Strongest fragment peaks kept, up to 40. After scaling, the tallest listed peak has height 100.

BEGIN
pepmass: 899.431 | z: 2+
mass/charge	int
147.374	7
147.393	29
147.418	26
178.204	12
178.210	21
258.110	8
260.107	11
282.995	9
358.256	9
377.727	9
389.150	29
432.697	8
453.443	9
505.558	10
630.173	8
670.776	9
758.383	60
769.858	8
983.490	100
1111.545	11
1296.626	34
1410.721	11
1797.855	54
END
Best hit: MQELGQQPQPGADRDK
Certainty: 0.90
Other contenders: none in contention
Elemental formula: C73H120N24O27S
Calculated mass: 1796.8475 Da
Intensity explained: 62%
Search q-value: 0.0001
Neutral mass: 1796.847 Da
Stretches of unproven order: M1-Q2, G5-Q6, P8-Q9, P10-K16
Peak identities:
  758.383 y7
  983.490 y9
  1111.545 y10
  1296.626 y12
  260.107 b2
  389.150 b3
  1797.855 prec
  258.110 int. QE

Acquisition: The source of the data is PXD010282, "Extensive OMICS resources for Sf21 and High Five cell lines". The study's record names Spodoptera frugiperda and Trichoplusia ni. Recorded for this sample: strain: High Five; material: cells; extract: tryptic peptides, high pH reversed-phase prefractionated; method: MaxQuant Andromeda peak list, HCD FTMS. The protein sample was treated with trypsin for digestion. Note that fragments of known charge are reported as if singly charged.